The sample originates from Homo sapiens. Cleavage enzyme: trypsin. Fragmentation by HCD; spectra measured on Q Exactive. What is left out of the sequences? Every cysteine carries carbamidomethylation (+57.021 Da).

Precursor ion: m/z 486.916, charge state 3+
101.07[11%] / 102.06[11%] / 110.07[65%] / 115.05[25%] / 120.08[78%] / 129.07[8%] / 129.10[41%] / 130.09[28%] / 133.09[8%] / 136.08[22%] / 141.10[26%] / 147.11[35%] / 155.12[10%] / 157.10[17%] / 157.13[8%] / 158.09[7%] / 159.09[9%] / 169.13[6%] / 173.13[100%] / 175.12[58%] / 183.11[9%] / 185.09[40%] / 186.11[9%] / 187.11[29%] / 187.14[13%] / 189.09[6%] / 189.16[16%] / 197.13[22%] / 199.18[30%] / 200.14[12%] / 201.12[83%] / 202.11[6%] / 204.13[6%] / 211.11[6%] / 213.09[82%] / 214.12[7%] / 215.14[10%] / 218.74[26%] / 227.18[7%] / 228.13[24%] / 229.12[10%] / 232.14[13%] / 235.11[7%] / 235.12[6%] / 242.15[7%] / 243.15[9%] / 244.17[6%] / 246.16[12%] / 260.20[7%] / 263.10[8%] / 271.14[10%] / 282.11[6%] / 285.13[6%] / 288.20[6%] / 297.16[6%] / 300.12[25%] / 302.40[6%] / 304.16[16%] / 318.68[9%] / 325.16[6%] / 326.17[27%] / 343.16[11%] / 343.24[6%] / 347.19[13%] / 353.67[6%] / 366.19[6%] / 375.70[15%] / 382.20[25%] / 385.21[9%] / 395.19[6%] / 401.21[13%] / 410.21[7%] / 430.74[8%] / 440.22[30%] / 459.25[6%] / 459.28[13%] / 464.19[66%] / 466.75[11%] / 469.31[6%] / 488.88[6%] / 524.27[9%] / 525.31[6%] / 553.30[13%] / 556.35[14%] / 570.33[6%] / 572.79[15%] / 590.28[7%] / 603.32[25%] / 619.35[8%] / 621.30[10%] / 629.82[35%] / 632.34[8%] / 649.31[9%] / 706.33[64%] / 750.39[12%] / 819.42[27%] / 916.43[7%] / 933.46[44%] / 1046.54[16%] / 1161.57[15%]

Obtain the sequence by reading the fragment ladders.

The precursor appears at m/z 486.916 with charge 3+; its neutral mass is 1457.726 Da.

y series from the C-terminal end, starting value H2O + H+ (19.018):
y1 175.12: +156.10 = R
y2 304.16: +129.04 = E
y3 464.19: +160.03 = C(+57.02)
y? 706.33: +242.14 = a gap that may be E + L/I, or K + N (this step gives no order)
y? 819.42: +113.09 = L/I
y? 933.46: +114.04 = N
y? 1046.54: +113.08 = L/I
y? 1161.57: +115.03 = D
MH+ exceeds the last y ion by 297.16, corresponding to a stretch of undetermined residues

Combined: {297.16}DLNL{242.14}CER. These steps give only the mass of each gap. Mass does not tell L from I, so L stands for either.

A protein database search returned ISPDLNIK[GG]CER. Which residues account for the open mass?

297.16: ISP, 297.169 by calculation
242.14: K[GG], 242.138 by calculation
The peptide's calculated mass is 1457.730 Da.

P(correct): 0.99
Assignments: immonium E = 102.06; y1-NH3 = 158.09; a2 = 173.13; y1 = 175.12; b2-H2O = 183.11; b2 = 201.12; internal SPD-H2O = 282.11; internal SPD = 300.12; y2 = 304.16; internal PDL = 326.17; internal DLN = 343.16; y4²⁺ = 353.67; b4-H2O = 395.19; y5-H2O²⁺ = 401.21; y5²⁺ = 410.21; internal PDLN = 440.22; y3 = 464.19; internal PDLNI = 553.30; y9-NH3²⁺ = 621.30; y9²⁺ = 629.82; y4 = 706.33; y5 = 819.42; y6-NH3 = 916.43; y6 = 933.46; y7 = 1046.54; y8 = 1161.57